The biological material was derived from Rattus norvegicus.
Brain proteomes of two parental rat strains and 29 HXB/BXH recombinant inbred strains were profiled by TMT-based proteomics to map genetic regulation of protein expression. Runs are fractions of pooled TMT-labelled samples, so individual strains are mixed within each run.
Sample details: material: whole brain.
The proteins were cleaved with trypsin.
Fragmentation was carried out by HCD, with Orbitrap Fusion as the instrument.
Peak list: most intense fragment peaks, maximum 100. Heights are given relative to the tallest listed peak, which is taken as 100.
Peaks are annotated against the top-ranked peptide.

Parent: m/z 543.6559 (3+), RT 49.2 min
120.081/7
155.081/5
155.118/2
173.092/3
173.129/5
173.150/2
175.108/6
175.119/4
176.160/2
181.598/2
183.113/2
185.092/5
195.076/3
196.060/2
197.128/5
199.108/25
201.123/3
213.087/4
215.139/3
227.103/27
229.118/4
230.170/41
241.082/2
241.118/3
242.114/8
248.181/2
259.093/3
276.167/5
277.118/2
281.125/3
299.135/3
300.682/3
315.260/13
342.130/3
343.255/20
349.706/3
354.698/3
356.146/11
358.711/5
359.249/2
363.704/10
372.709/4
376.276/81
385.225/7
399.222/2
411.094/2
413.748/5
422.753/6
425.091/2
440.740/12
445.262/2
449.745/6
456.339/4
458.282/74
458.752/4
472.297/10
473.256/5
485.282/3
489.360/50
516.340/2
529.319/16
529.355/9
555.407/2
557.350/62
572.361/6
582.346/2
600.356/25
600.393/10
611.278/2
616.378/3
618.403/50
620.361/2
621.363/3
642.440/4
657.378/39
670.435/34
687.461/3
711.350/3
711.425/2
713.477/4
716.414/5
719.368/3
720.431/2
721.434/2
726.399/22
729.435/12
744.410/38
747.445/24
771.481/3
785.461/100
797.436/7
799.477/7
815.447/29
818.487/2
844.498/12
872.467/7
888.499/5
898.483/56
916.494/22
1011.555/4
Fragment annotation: 785.461 is b5; 376.276 is y1; 458.282 is b2; 557.350 is b3; 618.403 is y3; 489.360 is y2; 230.170 is intact tag; 670.435 is b4; 227.103 is PE internal; 199.108 is PE-CO internal; 747.445 is y4; 343.255 is b1; 315.260 is a1; 729.435 is y4-H2O; 844.498 is y5; 356.146 is PEE internal; 600.393 is y3-H2O; 529.355 is a3; 422.753 is y5++; 413.748 is y5-H2O++; 185.092 is DP-CO internal; 1011.555 is b7; 229.118 is LD internal; 642.440 is a4; 213.087 is DP internal; 342.130 is DPE internal; 201.123 is LD-CO internal; 259.093 is EE internal; 359.249 is y1-NH3; 241.082 is EE-H2O internal
First choice: (tmt)-IDVLDPEELK(tmt) (near certain)
Modified residues: a TMT 6/10/11-plex tag on the N-terminus and a TMT 6/10/11-plex tag on K10 | Elemental formula: C68[13C]8H127N13[15N]2O23 | Calculated mass: 1627.9438 Da | Explained intensity: 59% | Backbone bonds with an ion: 9 of 9